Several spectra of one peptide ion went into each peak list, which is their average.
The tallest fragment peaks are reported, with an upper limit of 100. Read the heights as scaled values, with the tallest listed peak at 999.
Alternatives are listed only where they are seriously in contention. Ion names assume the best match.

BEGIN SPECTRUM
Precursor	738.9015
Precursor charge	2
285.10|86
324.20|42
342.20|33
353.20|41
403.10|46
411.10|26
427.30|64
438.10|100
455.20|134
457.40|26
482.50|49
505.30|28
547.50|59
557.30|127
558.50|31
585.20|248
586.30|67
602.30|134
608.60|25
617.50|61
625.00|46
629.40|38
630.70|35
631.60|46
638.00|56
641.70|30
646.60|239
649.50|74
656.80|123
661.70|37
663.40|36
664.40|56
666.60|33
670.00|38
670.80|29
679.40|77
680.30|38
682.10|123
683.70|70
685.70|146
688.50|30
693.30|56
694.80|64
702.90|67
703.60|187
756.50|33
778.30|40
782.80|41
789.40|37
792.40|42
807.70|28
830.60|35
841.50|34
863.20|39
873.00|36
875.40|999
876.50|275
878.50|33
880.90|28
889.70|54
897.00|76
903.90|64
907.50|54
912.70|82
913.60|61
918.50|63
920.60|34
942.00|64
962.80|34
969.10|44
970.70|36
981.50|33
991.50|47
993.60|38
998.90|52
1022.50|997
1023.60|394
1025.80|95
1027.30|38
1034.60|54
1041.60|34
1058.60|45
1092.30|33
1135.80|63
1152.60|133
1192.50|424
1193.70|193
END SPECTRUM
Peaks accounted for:
679.40: y5
778.30: y6
875.40: y7
1022.50: y8
1192.50: y10
646.60: y11++
682.10: y12++
285.10: b3
342.20: b4
455.20: b5
602.30: b6
324.20: b4-H2O
585.20: b6-NH3
427.30: a5
438.10: b5-NH3 or y7++
586.30: b6-NH3 M+1
680.30: y5 M+1
876.50: y7 M+1
1023.60: y8 M+1
1193.70: y10 M+1
Candidate peptides:
- NAVGIFPVNYVQR: very strong, 99%
PTMs: none
Theoretical neutral mass: 1475.7885 Da
Intensity explained: 57%
Bond coverage: 8 of 12
Protein: Class E vacuolar protein-sorting machinery protein hse1 (hse1, O74749)
Location: 259-271
Protein's organism: Schizosaccharomyces pombe
Order not shown by the fragments: N9-R13

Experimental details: The sample comes from Schizosaccharomyces pombe. Precursors were fragmented using CID. Fragments were measured at unit resolution, so match them within 0.5 m/z.